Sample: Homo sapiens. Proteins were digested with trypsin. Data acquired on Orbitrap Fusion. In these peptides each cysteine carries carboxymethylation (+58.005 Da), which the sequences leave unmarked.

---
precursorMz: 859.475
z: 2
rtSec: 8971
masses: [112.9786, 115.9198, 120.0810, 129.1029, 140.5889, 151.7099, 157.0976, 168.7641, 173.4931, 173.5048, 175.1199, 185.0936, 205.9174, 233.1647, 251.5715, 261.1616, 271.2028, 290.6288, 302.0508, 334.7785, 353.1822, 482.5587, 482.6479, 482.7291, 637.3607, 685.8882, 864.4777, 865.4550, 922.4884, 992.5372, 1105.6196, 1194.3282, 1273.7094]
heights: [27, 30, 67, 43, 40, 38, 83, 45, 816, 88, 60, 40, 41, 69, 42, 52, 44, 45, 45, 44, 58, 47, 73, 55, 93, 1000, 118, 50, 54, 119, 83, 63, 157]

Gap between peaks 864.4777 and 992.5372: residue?
The gap equals 128.0595 and corresponds to glutamine (Q), which has a residue mass of 128.0586.

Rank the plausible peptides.
FLSPPALQGYVAWLR, 0.99

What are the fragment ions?
y1: 175.12
y7: 864.48
y8: 992.54
y9: 1105.62
y11: 1273.71
y11^2+: 637.36
y12^2+: 685.89
b2: 261.16
a2: 233.16
SP-28 internal: 157.10
SP internal: 185.09
SPPA internal: 353.18
imm F: 120.08

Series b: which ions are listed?
b2.

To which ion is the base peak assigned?
m/z 685.8882 is y12^2+: the last 12 residues (PPALQGYVAWLR), charge 2+.